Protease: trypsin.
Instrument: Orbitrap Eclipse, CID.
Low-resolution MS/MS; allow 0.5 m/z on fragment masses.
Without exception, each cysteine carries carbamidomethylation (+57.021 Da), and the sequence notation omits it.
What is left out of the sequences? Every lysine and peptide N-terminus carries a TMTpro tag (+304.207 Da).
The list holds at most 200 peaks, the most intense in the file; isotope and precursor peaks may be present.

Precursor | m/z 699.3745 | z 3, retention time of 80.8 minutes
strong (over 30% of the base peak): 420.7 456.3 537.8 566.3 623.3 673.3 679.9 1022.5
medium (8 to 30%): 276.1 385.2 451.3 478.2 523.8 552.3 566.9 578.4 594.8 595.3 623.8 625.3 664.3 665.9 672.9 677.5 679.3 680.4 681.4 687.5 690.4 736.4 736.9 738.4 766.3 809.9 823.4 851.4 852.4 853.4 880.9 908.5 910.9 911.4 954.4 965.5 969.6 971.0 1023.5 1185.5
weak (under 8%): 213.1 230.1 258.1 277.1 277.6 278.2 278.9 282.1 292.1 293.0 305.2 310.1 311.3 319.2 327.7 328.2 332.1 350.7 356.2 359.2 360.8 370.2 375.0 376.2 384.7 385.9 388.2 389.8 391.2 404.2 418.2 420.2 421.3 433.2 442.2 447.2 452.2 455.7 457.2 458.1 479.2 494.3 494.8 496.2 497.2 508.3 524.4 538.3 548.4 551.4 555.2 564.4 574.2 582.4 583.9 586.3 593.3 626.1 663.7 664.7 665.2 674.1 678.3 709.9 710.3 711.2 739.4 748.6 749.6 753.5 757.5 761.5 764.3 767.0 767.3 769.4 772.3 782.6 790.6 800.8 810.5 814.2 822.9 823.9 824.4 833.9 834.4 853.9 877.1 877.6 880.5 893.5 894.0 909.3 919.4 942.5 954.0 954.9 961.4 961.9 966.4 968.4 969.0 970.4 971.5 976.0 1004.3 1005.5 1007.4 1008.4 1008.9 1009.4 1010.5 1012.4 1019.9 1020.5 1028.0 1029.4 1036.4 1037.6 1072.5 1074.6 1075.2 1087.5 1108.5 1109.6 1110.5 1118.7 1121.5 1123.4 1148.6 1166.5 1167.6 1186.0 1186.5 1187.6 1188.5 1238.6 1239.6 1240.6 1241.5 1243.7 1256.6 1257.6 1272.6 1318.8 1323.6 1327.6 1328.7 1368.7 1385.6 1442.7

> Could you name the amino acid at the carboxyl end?
Arginine [R].

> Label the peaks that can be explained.
y2 276.1
y3 391.2
y4 478.2
y5 625.3
y6 738.4
y7 851.4
y8 908.5
y9 965.5
y10 1022.5
y11 1185.5
y11 2+ 593.3
y12 1256.6
y13 1327.6
y13 2+ 664.3
b1 418.2
b4 769.4
b4 2+ 385.2
b5 2+ 420.7
b6 2+ 456.3
b7 1074.6
b7 2+ 537.8
b8 2+ 566.3
b9 2+ 594.8
b10 2+ 623.3
b11 2+ 679.9
b12 2+ 736.4
b13 2+ 809.9
b14 2+ 853.4
b15 2+ 910.9
y7-NH3 834.4
b6-H2O 893.5
y4 M+1 479.2
y6 M+1 739.4
y7 M+1 852.4
y9 M+1 966.4
y10 M+1 1023.5
y12 M+1 1257.6
y13 M+1 1328.7

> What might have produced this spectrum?
LHVDAAYGGGLLFSDTR
Estimated confidence: confident, 99%
Also possible: -

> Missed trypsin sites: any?
None.

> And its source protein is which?
Siderophore biosynthesis L-2,4-diaminobutyrate decarboxylase (KY5_1977c, A0A291Q678), residues 263 to 279.

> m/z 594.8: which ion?
m/z 594.8 = b9 2+; the first 9 residues (LHVDAAYGG), charge 2+.